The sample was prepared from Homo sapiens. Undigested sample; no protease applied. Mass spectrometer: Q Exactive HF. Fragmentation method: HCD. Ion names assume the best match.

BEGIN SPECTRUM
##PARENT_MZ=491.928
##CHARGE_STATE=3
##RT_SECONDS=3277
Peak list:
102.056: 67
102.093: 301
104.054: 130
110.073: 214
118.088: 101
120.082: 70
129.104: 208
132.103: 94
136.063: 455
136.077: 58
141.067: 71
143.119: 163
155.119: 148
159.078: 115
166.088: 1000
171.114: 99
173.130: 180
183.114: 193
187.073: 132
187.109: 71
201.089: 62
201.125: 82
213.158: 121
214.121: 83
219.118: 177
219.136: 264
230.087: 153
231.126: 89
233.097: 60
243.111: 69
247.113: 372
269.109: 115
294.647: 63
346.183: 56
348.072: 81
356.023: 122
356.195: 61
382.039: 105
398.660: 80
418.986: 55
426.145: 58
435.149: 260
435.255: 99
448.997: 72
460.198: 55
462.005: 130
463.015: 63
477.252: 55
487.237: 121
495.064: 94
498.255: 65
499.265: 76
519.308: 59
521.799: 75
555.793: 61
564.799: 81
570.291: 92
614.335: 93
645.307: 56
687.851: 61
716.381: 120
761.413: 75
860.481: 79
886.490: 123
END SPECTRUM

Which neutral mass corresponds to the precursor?
1472.762 Da, where the mass equals 3 times (m/z − 1.00728).

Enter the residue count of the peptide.
13 amino acid residues.

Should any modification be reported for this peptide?
Yes, record oxidation on M2.

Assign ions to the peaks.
{"y1 +V": 118.088, "y2 +T": 219.136, "y4 +HM": 487.237, "y6 +TK": 716.381, "y8 +GL": 886.490, "y10^2 +NQ": 564.799, "y11^2 +V": 614.335, "y12^2 +M[Oxidation]": 687.851, "b2 +VM[Oxidation]": 247.113, "b3 +V": 346.183, "b6 +NQG": 645.307, "y2-H2O": 201.125, "y9-NH3^2": 499.265, "y10-H2O^2": 555.793, "b2-CH4SO": 183.114, "a2": 219.118, "int. TKHM": 498.255, "immonium M": 104.054, "immonium H": 110.073}

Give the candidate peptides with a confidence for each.
VM[Oxidation]VNQGLTKHMTV
Confidence in the match: confident
Other possibilities: none close

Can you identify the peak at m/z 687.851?
Assignment for m/z 687.851: y12^2, i.e. the last 12 residues (MVNQGLTKHMTV), charge 2+.

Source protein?
G2/mitotic-specific cyclin-B1 (CCNB1, P14635), residues 388 to 400.

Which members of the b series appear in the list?
b2, b3 and b6.

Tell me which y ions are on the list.
y1, y2, y4, y6, y8, y10, y11 and y12.